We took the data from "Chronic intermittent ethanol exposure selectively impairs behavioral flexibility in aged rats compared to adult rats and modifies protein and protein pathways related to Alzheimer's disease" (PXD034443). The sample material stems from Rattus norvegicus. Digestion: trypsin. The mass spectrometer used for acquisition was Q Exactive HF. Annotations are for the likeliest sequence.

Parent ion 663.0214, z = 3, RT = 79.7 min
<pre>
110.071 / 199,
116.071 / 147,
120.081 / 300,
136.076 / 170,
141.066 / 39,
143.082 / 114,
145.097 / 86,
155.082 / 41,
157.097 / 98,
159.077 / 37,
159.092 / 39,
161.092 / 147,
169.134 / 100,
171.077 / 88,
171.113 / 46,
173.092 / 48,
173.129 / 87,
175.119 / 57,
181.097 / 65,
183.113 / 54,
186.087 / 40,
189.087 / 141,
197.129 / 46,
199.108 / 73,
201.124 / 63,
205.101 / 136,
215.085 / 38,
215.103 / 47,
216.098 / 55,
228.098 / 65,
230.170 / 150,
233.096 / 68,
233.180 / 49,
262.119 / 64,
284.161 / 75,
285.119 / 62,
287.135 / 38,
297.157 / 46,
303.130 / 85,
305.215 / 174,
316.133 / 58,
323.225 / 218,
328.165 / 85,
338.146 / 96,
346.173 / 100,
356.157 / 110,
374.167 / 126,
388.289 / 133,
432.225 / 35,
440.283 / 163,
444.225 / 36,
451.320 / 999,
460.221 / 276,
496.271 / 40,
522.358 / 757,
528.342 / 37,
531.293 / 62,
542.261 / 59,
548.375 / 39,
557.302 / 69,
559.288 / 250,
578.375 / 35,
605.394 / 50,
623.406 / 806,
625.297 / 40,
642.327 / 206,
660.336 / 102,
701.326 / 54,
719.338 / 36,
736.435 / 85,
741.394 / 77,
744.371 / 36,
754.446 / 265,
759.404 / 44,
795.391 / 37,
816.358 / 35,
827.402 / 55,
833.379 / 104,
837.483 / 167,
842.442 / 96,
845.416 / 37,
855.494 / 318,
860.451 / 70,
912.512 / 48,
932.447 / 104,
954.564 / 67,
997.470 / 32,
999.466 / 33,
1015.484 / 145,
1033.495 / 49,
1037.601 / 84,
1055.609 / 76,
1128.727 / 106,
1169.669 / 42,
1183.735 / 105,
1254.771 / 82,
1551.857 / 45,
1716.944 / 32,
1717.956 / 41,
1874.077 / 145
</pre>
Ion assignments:
y1 +K(tmtpro) 451.32
y2 +A 522.36
y3 +T 623.41
y4 +M 754.45
y5 +T 855.49
y6 +V 954.56
y7 +T 1055.61
b2 +ST 189.09
b4 +GG 303.13
b5 +A 374.17
b8 +PTF 719.34
b9 +N 833.38
b10 +V 932.45
b11 +T 1033.50
y3-H2O 605.39
y4-H2O 736.44
y5-H2O 837.48
y7-H2O 1037.60
b2-H2O 171.08
b3-H2O 228.10
b4-H2O 285.12
b5-H2O 356.16
b8-H2O 701.33
b9-NH3 816.36
b11-H2O 1015.48
a2 161.09
a5 346.17
int. TG-H2O 141.07
int. TA-CO 145.10
int. TA-H2O 155.08
int. TG 159.08
int. PT-CO 171.11
int. TA 173.09
int. VT-CO 173.13
int. PT-H2O 181.10
int. VT-H2O 183.11
int. GGA 186.09
int. PT 199.11
int. VT 201.12
int. TM-CO 205.10
int. TM-H2O 215.09
int. TGG 216.10
int. TM 233.10
int. FN 262.12
int. TGGA 287.14
int. PTFN 460.22
int. PTFNV 559.29
int. PTFNVT 660.34
immonium F 120.08
tag ion 305.22
ID: STGGAPTFNVTVTMTAK(tmtpro)
Assignment confidence: 0.99
Modifications: a TMTpro tag on K17
Elemental formula: C80[13C]7H144N20[15N]2O28S
Theoretical neutral mass: 1986.0417 Da
Mass error: +0.4 ppm
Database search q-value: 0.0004
Protein: Profilin-1 (Pfn1, P62963)
Residues: 92-108
Measured neutral mass: 1986.042 Da
Stretches of unproven order: S1-T2, P6-F8